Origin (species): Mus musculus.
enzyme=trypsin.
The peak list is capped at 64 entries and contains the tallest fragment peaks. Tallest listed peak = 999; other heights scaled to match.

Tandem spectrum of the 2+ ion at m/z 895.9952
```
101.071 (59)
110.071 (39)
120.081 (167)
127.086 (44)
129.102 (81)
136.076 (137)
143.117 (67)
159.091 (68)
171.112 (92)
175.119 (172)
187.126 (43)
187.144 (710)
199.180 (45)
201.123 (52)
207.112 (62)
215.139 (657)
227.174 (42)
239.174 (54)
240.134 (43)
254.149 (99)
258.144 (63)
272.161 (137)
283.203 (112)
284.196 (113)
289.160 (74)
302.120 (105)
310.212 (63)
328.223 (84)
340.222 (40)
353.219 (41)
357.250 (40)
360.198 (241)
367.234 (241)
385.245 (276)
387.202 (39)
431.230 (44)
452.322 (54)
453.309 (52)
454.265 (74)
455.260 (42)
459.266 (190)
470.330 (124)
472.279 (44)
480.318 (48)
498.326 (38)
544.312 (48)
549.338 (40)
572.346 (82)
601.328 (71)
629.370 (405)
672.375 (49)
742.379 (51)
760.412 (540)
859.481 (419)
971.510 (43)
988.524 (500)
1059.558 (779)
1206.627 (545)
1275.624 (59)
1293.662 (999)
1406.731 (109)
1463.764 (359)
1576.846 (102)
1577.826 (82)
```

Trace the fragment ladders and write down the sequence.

Neutral precursor mass: 1789.976 Da, from m/z 895.9952 at charge 2+.

y ions, from the C-terminus, starting at water plus a proton (19.018):
y1 175.119: +156.101 = R
y2 289.160: +114.041 = N
y3 360.198: +71.038 = A
y4 459.266: +99.068 = V
y5 572.346: +113.080 = L/I
y6 629.370: +57.024 = G
y7 760.412: +131.042 = M
y8 859.481: +99.069 = V
y9 988.524: +129.043 = E
y10 1059.558: +71.034 = A
y11 1206.627: +147.069 = F
y12 1293.662: +87.035 = S
y13 1406.731: +113.069 = L/I
y14 1463.764: +57.033 = G
y15 1576.846: +113.082 = L/I
Final y -> MH+: 214.14 = possibly L/I + T

In the b series, reading runs from the N-terminus and begins at a proton (1.007):
b2 215.139: +214.132 = possibly L/I + T
b3 328.223: +113.084 = L/I
b4 385.245: +57.022 = G
b5 498.326: +113.081 = L/I

These singly charged ions give only part of the sequence: {214.132}LGLSFAEVMGLVANR. L = Leu or Ile.

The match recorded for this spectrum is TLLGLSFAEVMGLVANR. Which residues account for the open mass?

TL weighs 214.132, for the gap of 214.132.
Whole peptide: calculated 1789.976 Da, measured 1789.976.

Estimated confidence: 99%
Labelled peaks:
immonium F 120.081
internal LG-CO 143.117
internal LG 171.112
y_1 175.119
a_2 187.144
internal LL-CO 199.180
internal LS 201.123
b_2 215.139
internal LL 227.174
internal GLS-H2O 240.134
internal GLS 258.144
internal LLG 284.196
y_2 289.160
b_3-H2O 310.212
b_3 328.223
a_4 357.250
y_3 360.198
b_4-H2O 367.234
b_4 385.245
y_4 459.266
a_5 470.330
b_5-H2O 480.318
b_5 498.326
y_5 572.346
y_6 629.370
y_7 760.412
y_8 859.481
y_9 988.524
y_10 1059.558
y_11 1206.627
y_12 1293.662
y_13 1406.731
y_14 1463.764
y_15 1576.846